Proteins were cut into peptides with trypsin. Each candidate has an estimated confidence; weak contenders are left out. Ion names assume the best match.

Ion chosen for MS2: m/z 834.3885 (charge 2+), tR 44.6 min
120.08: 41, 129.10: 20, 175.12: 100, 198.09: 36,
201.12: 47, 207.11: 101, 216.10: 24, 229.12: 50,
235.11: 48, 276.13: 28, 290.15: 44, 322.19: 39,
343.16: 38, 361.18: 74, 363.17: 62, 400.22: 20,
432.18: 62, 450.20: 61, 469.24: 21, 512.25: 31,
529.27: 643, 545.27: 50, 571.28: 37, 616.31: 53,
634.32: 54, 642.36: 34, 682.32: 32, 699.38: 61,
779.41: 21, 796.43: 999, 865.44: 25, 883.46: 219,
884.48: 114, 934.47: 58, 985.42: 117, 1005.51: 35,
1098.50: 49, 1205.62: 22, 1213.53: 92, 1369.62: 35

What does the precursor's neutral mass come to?
It is 1666.762 Da, since (m/z − 1.00728) × 2 gives that value.

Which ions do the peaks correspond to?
[(175.12, "y1 +R"), (290.15, "y2 +D"), (361.18, "y3 +A"), (529.27, "y5 +PA"), (642.36, "y6 +L"), (699.38, "y7 +G"), (796.43, "y8 +P"), (883.46, "y9 +S"), (235.11, "b2 +SF"), (363.17, "b3 +Q"), (450.20, "b4 +S"), (634.32, "b6 +LA"), (512.25, "y5-NH3"), (779.41, "y8-NH3"), (865.44, "y9-H2O"), (545.27, "b5-H2O"), (616.31, "b6-H2O"), (207.11, "a2"), (198.09, "int. QS-H2O"), (201.12, "int. SL"), (216.10, "int. QS"), (276.13, "int. FQ"), (400.22, "int. QSLA"), (120.08, "imm F")]

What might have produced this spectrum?
SFQSLAC(+47.98)SPGLPAADR (prob. 0.90)

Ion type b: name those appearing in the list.
b2, b3, b4 and b6.

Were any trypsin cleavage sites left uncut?
None.